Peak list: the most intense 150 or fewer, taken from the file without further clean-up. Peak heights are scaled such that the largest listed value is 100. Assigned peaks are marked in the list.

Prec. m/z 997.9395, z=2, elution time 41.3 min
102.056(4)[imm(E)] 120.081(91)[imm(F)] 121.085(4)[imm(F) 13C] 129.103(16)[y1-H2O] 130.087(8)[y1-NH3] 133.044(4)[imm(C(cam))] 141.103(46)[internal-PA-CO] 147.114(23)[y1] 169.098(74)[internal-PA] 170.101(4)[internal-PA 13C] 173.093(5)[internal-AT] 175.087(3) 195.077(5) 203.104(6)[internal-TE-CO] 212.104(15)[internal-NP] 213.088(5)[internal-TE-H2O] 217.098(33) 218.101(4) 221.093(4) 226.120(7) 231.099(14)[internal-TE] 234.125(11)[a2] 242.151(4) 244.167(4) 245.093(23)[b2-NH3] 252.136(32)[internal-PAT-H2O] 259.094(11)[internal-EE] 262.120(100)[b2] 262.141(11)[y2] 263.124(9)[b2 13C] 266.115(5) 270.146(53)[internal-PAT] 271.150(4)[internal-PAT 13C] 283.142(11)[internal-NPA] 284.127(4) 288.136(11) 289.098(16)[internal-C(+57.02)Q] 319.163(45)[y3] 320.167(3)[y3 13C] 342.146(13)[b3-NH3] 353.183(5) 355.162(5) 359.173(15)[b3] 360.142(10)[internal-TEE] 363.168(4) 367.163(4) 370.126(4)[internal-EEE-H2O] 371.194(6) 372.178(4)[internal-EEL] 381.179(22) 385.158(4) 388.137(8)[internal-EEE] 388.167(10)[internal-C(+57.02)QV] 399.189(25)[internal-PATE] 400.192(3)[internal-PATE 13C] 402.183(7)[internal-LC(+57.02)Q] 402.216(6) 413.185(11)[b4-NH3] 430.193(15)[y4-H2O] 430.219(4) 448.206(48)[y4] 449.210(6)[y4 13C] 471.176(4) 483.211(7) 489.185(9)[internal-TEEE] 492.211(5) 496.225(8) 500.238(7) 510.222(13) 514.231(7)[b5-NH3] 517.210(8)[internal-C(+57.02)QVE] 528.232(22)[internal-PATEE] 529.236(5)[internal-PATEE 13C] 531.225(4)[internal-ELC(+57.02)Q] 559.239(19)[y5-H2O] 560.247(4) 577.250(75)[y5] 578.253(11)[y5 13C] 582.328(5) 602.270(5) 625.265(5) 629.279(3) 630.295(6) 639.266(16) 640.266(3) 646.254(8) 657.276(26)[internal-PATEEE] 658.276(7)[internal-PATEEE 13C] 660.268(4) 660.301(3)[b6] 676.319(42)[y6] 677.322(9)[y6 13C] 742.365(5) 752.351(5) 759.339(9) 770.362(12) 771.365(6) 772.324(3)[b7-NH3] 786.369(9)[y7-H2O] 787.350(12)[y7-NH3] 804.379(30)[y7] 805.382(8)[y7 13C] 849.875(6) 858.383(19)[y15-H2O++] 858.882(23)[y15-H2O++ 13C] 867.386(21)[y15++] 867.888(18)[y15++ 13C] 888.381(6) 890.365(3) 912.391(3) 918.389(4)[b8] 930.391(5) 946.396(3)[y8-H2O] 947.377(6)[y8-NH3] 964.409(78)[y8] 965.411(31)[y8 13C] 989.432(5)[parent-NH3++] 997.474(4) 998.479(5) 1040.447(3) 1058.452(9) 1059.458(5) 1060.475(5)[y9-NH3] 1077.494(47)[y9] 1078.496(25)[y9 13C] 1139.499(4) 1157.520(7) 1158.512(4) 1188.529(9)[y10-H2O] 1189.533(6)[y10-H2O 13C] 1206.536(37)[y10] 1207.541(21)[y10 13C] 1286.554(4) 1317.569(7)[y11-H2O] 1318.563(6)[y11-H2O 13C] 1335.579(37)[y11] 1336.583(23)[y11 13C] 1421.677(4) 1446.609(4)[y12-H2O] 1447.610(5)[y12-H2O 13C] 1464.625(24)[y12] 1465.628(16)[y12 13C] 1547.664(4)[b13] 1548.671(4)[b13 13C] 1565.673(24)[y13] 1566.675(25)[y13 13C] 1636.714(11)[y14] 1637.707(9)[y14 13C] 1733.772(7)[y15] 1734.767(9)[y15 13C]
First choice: FNPATEEELC(+57.02)QVEEGDK
Match confidence: 0.99
Not ruled out: nothing close
Modified residues: carbamidomethylation on C10 | Molecular formula: C83H127N21O34S | Theoretical neutral mass: 1993.8575 Da | Cleavages seen: 15 of 16 | Protein match: Aldehyde dehydrogenase 1A1 (ALDH1A1, P00352) | Location: 41-57 | Neutral mass: 1993.864 Da | Order taken from the database: F1-N2

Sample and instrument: Material from Homo sapiens was analysed. Sample details: clinical group: histologically normal; time: adult; material: liver; extract: basic reversed-phase peptide fractionation; method: basic reversed-phase fractionation, LTQ Orbitrap Velos; fraction: 01. How were the ions fragmented? By HCD.